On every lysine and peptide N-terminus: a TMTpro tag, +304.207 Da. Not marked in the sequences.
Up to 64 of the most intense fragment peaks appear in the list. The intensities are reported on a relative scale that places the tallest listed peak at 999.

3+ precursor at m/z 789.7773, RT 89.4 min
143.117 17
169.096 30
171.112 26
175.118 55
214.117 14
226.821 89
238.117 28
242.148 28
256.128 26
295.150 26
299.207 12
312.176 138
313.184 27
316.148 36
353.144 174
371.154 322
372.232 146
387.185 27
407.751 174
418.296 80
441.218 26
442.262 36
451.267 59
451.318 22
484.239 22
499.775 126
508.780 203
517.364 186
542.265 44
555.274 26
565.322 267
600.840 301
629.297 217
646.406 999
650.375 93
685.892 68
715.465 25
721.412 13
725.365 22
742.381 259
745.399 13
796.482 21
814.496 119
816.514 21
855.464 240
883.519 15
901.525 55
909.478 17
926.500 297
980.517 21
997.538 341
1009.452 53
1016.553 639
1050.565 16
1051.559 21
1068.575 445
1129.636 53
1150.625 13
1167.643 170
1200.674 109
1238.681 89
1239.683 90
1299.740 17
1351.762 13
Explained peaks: 143.117 int(AV-CO); 169.096 int(PA); 171.112 int(AV); 175.118 y1; 214.117 int(AAA); 238.117 int(PAS-H2O); 242.148 int(AVA); 256.128 int(PAS); 295.150 y2-NH3; 312.176 y2; 313.184 int(AVAA); 316.148 int(SDL); 371.154 int(PASD); 387.185 int(ASDL); 418.296 b1; 441.218 y3; 484.239 int(PASDL); 517.364 b2; 542.265 y4; 555.274 int(PASDLA); 629.297 y5; 646.406 b3; 742.381 y6; 796.482 b5-H2O; 814.496 b5; 855.464 y7; 883.519 b6-H2O; 901.525 b6; 909.478 y8-NH3; 926.500 y8; 980.517 y9-NH3; 997.538 y9; 1016.553 b7; 1050.565 y10-H2O; 1068.575 y10; 1129.636 b8; 1150.625 y11-NH3; 1167.643 y11; 1200.674 b9; 1238.681 y12; 1239.683 y12 isotope; 1299.740 b10; 1351.762 y13
Candidate peptides:
* LVEPASDLAVAAAILSTEHR, very strong, 99%
Molecular formula: C98[13C]7H176N26[15N]2O33
Monoisotopic mass: 2366.3130 Da
Precursor mass error: -1.2 ppm
Bonds covered: 18 of 19
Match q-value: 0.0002
Source protein: DNA repair protein RadA (radA, Q6MJQ7)
Residues: 370-389
Observed mass: 2366.310 Da

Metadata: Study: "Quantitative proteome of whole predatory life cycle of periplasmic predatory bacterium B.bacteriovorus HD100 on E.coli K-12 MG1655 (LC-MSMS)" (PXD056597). The sample was prepared from Bdellovibrio bacteriovorus HD100. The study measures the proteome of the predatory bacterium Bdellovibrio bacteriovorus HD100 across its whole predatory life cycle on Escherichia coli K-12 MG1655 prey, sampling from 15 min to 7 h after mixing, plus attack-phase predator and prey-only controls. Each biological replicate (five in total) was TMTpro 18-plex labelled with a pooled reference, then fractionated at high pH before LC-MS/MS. Sample conditions: strain: HD100 and K-12 MG1655; material: cell pellet; genotype: wild type; medium: Ca/HEPES buffer. The peptides come from proteins digested with trypsin. The instrument used was Orbitrap Fusion Lumos.